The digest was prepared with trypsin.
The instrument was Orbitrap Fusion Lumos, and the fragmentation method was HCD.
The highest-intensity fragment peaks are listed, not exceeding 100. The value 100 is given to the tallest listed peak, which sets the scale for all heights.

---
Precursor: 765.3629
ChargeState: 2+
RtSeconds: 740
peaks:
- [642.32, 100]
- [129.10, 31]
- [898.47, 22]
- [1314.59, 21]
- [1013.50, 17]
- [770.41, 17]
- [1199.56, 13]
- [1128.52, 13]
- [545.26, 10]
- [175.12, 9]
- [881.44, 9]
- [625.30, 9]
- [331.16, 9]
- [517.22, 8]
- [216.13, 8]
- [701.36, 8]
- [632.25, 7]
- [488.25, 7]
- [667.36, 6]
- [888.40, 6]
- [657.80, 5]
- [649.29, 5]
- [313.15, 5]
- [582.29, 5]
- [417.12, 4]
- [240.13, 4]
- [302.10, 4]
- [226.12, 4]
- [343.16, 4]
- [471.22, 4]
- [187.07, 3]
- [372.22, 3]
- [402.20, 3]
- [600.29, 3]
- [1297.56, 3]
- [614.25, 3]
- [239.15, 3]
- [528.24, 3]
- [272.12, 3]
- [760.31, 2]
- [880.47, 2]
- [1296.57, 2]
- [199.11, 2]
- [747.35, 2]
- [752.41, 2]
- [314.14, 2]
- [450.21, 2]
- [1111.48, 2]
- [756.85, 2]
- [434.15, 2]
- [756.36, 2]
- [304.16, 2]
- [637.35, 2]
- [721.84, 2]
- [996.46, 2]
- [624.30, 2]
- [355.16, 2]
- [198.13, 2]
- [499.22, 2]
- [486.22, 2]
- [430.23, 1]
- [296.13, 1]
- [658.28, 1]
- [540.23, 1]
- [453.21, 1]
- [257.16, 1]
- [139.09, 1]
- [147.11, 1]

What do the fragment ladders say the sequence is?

Converting the precursor at m/z 765.3629 (2+) to neutral mass gives 1528.711 Da.

y ladder, starting at 19.018 for water plus a proton, read from the C-terminus:
y1 175.12: +156.10 = R
y2 304.16: +129.04 = E
y4 488.25: +184.09 = a gap, perhaps P + S
y5 545.26: +57.01 = G
y6 642.32: +97.06 = P
y7 770.41: +128.09 = K
y8 898.47: +128.06 = Q
y9 1013.50: +115.03 = D
y10 1128.52: +115.02 = D
y11 1199.56: +71.04 = A
y12 1314.59: +115.03 = D
From the end of the y ladder to the whole peptide (MH+): 215.13 = a gap, perhaps K + S

Series: b; read from: N-terminus; start: a proton (1.007):
b2 216.13: +215.12 = a gap, perhaps K + S
b3 331.16: +115.03 = D
b4 402.20: +71.04 = A
b5 517.22: +115.02 = D
b6 632.25: +115.03 = D
b7 760.31: +128.06 = Q
b8 888.40: +128.09 = K

These singly charged ions give only part of the sequence: [215.12 Da]DADDQKPG[184.09 Da]ER.

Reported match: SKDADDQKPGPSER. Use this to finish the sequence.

- SK: calculated 215.127, observed 215.12
- PS: calculated 184.085, observed 184.09
Peptide mass: 1528.712 Da (calculated).

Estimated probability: 99%
Peak identities:
175.12  y1
187.07  DA internal
198.13  b2-18
199.11  b2-17
216.13  b2
257.16  QK internal
302.10  DAD internal
304.16  y2
313.15  b3-18
314.14  b3-17
331.16  b3
402.20  b4
417.12  DADD internal
471.22  y4-17
488.25  y4
499.22  b5-18
517.22  b5
528.24  y5-17
545.26  y5
600.29  y11^2+
624.30  y6-18
625.30  y6-17
632.25  b6
642.32  y6
649.29  y12-17^2+
657.80  y12^2+
721.84  y13^2+
752.41  y7-18
756.36  parent-18^2+
756.85  parent-17^2+
760.31  b7
770.41  y7
880.47  y8-18
881.44  y8-17
888.40  b8
898.47  y8
996.46  y9-17
1013.50  y9
1128.52  y10
1199.56  y11
1296.57  y12-18
1297.56  y12-17
1314.59  y12